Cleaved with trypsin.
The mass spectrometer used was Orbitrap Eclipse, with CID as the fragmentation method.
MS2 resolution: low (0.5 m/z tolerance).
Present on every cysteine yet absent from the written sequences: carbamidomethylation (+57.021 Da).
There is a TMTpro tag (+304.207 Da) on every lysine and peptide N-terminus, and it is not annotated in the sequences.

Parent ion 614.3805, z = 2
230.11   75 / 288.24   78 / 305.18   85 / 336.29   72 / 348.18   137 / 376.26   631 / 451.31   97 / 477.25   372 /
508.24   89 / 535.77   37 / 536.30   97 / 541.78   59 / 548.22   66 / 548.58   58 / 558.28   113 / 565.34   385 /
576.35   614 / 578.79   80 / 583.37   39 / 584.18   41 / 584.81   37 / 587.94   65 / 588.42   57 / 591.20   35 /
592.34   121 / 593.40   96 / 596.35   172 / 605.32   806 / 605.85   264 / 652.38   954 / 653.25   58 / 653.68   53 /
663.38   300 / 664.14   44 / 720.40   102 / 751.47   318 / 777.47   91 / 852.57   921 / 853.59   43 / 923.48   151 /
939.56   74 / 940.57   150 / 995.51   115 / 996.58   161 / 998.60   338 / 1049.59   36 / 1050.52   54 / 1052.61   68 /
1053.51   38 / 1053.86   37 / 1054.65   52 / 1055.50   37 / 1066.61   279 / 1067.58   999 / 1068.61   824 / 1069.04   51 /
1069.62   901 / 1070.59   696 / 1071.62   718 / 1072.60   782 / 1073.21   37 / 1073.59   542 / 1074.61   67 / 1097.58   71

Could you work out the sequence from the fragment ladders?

A neutral mass of 1226.746 Da follows from the precursor at m/z 614.3805 with charge 2+.

y ladder from the C-terminus, baseline water + proton = 19.018:
y1 451.31: +432.29 = K(+304.21)
y2 508.24: +56.93 = G
y3 565.34: +57.10 = G
y4 652.38: +87.04 = S
y5 751.47: +99.09 = V
y6 852.57: +101.10 = T
The last y ion falls 375.18 short of MH+, which corresponds to A with the terminal +304.21

b-ion series, N-terminus onward, starting at 1.007 (a proton):
b1 376.26: +375.25 = A with the terminal +304.21
b2 477.25: +100.99 = T
b3 576.35: +99.10 = V
b4 663.38: +87.03 = S
b5 720.40: +57.02 = G
b6 777.47: +57.07 = G
Remaining mass between the last b ion and MH+ - H2O: 432.27 = K(+304.21)

The assignment is ATVSGGK, and calculation gives its mass as 1226.748 Da.

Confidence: very strong
Interpreted peaks: y4 (652.38) | y6 (852.57) | parent-H2O++ (605.32) | b1 (376.26) | b3 (576.35) | y3 (565.34) | b2 (477.25) | y5 (751.47) | b4 (663.38) | a1 (348.18) | b3-H2O (558.28) | b5 (720.40) | y1 (451.31) | b6 (777.47) | y2 (508.24) | y4 13C (653.25) | y6 13C (853.59)